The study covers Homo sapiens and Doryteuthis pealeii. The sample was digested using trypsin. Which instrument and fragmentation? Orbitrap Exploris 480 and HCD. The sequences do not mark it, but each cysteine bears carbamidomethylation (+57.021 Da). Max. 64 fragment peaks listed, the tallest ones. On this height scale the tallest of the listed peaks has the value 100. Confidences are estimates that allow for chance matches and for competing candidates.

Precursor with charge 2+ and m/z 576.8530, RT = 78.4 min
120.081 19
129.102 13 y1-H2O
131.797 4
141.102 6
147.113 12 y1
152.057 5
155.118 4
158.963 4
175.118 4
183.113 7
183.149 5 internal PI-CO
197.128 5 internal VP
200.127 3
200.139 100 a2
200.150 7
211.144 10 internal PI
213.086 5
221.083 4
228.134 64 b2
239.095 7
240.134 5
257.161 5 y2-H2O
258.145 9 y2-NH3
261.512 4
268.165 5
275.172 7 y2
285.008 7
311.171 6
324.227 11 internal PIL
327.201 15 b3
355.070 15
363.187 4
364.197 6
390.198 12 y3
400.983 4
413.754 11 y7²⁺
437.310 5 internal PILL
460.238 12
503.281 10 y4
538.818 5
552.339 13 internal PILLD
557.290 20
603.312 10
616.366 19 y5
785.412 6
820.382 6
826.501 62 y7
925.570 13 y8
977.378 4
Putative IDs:
1. NIVPILLDQK (prob. 99%)
Mods: none
Formula: C53H93N13O15
Calculated monoisotopic mass: 1151.6914 Da
Neutral mass: 1151.691 Da